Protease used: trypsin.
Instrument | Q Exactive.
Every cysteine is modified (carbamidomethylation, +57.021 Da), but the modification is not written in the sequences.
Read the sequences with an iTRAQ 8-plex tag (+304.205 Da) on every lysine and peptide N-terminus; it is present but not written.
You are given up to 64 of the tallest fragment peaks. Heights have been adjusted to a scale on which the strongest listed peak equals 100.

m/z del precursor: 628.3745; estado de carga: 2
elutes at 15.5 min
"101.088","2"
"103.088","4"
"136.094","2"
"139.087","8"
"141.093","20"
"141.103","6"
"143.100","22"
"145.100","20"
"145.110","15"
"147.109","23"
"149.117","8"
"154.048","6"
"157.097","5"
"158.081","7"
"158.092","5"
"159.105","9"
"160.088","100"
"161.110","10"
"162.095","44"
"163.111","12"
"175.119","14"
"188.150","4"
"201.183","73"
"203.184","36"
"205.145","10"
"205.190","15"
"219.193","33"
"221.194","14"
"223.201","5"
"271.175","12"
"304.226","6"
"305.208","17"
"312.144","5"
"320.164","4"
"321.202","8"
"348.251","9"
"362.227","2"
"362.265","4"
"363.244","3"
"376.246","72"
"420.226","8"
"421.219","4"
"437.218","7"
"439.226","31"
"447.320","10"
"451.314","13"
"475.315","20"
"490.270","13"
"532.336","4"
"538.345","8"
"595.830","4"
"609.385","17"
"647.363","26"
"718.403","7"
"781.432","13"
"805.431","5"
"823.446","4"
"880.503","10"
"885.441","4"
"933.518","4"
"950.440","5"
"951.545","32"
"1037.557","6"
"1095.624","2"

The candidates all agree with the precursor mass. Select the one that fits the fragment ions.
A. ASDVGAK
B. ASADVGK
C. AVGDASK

C (AVGDASK). Compare the matched b and y ions: 4 for A, 4 for B and 11 for C.

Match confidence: confident, 99%
Explained peaks:
451.314 → y1
538.345 → y2
609.385 → y3
781.432 → y5
880.503 → y6
376.246 → b1
475.315 → b2
532.336 → b3
647.363 → b4
718.403 → b5
805.431 → b6
348.251 → a1
447.320 → a2
305.208 → whole tag